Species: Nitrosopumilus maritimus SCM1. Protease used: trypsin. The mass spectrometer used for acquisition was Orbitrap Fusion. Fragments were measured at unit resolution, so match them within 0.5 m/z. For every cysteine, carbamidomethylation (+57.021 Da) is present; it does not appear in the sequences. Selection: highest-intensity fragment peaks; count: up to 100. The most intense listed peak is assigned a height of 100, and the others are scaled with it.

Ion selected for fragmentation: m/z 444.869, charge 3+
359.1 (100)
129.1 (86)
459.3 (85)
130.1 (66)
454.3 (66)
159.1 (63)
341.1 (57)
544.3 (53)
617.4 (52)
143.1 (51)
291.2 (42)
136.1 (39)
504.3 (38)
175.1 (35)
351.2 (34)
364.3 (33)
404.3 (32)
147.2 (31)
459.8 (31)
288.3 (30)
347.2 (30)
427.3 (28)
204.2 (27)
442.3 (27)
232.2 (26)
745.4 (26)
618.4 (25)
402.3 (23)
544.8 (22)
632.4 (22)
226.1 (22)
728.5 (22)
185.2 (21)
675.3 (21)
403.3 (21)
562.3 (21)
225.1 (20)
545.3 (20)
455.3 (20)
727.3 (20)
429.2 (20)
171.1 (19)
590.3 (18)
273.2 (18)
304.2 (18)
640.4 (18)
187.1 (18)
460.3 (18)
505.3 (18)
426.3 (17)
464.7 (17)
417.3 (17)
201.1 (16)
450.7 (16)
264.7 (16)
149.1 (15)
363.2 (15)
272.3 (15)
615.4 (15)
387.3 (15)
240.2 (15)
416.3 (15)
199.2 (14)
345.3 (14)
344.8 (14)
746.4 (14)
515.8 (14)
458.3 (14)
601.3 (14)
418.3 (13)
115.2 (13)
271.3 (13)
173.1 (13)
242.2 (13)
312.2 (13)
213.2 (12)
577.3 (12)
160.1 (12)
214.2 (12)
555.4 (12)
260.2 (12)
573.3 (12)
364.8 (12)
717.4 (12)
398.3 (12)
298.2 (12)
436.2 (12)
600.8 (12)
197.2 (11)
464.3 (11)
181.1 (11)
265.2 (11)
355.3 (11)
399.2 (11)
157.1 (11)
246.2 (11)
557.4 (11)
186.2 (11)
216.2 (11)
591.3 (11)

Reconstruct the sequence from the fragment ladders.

The precursor ion at m/z 444.869 carries charge 3+, so its neutral mass is 1331.585 Da.

y ladder from the C-terminus, baseline water + proton = 19.018:
y1 147.2: +128.2 = K/Q
y2 204.2: +57.0 = G
y3 291.2: +87.0 = S
y4 454.3: +163.1 = Y
y5 640.4: +186.1 = W
y6 727.3: +86.9 = S
Whole peptide (MH+) minus the last y ion: 605.3 = an open gap

b ladder, read from the N-terminal end, beginning with a proton (1.007):
b2 216.2: +215.2 = a gap that may be K/Q + S, or N + T (this step gives no order)
b3 345.3: +129.1 = E
b4 459.3: +114.0 = N

Given the precursor mass, the b ion at 459.3 and the y ion at 727.3 break bonds that are 147.0 apart: a mass that would fit F, or M(+15.99)

These singly charged ions give only part of the sequence: [215.2 Da]EN[147.0 Da]SWYSG(K/Q).

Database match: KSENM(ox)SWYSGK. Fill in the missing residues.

215.2 = KS (calculated 215.127)
147.0 = M(ox) (calculated 147.035)
The peptide's calculated mass is 1331.582 Da.

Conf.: 99%
Labelled peaks: 129.1 [y1-H2O] | 136.1 [Imm-Y] | 147.2 [y1] | 159.1 [Imm-W] | 199.2 [b2-NH3] | 204.2 [y2] | 216.2 [b2] | 273.2 [y3-H2O] | 291.2 [y3] | 345.3 [b3] | 347.2 [b6²⁺] | 364.3 [y6²⁺] | 436.2 [y4-H2O] | 442.3 [b4-NH3] | 454.3 [y4] | 455.3 [y4+i] | 459.3 [b4] | 640.4 [y5] | 727.3 [y6]